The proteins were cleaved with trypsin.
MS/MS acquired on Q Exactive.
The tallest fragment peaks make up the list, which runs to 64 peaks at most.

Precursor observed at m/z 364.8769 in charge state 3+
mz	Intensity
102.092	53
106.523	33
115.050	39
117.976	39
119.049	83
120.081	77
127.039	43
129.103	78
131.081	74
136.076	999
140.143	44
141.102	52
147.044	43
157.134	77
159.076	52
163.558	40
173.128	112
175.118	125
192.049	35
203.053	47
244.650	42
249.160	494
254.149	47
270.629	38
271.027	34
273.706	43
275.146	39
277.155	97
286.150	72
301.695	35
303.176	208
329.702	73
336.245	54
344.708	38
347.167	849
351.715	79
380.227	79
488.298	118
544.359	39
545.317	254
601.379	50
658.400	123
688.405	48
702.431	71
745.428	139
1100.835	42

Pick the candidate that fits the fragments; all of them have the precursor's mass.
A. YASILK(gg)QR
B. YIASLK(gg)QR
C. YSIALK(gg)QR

B
Series b and y, matched ions: 5 for A, 7 for B and 5 for C.

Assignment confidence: 99%
Assignments: 175.118 (y_1) | 303.176 (y_2) | 545.317 (y_3) | 658.400 (y_4) | 329.702 (y_4++) | 745.428 (y_5) | 277.155 (b_2) | 286.150 (y_2-NH3) | 249.160 (a_2) | 131.081 (internal AS-CO) | 159.076 (internal AS) | 136.076 (immonium Y)